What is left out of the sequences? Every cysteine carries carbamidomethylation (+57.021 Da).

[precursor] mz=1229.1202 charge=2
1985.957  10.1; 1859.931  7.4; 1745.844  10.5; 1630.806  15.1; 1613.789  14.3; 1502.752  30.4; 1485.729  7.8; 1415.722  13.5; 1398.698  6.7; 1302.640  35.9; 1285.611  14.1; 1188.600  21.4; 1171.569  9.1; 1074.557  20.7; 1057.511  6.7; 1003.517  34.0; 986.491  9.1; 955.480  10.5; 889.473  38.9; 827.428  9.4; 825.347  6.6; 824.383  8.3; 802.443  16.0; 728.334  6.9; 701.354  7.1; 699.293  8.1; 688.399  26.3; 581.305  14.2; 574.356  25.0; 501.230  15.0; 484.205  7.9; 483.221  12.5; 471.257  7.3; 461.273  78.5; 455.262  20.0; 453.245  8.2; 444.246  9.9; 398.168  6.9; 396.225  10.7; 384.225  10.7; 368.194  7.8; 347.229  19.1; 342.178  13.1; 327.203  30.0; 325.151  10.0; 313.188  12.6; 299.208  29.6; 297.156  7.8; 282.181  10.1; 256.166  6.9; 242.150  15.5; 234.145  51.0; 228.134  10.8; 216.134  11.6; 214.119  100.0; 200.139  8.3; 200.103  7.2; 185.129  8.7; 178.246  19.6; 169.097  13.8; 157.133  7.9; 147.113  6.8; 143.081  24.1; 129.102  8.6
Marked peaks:
147.113: y1 +K
234.145: y2 +S
347.229: y3 +I
461.273: y4 +N
574.356: y5 +I
688.399: y6 +N
802.443: y7 +N
889.473: y8 +S
1003.517: y9 +N
1074.557: y10 +A
1188.600: y11 +N
1302.640: y12 +N
1415.722: y13 +L
1502.752: y14 +S
1630.806: y15 +Q
1745.844: y16 +D
143.081: b2 +AA
214.119: b3 +A
327.203: b4 +L
455.262: b5 +Q
827.428: b9
955.480: b10 +Q
129.102: y1-H2O
216.134: y2-H2O
444.246: y4-NH3
986.491: y9-NH3
1171.569: y11-NH3
1285.611: y12-NH3
1398.698: y13-NH3
1485.729: y14-NH3
1613.789: y15-NH3
1985.957: y19-NH3
581.305: b7-H2O
299.208: a4
157.133: int AL-CO
185.129: int AL
200.139: int LN-CO
228.134: int LN
242.150: int LQ
256.166: int AAL
313.188: int ALQ
342.178: int LNN
384.225: int AALQ
Peptide call: AAALQGSLDQSLNNANSNNINISK, 99%
Mass error: +0.1 ppm
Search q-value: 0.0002
Stretches of unproven order: G6-L8

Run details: The biological material was derived from Prevotella intermedia ATCC 25611 = DSM 20706. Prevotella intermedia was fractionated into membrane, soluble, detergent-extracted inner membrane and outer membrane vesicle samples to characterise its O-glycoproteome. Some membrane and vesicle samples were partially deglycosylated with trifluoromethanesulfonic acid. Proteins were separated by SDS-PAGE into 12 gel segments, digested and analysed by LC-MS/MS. The sample: strain: ATCC 25611. Protein digestion was performed with trypsin. The peptides were measured on Orbitrap Fusion Lumos.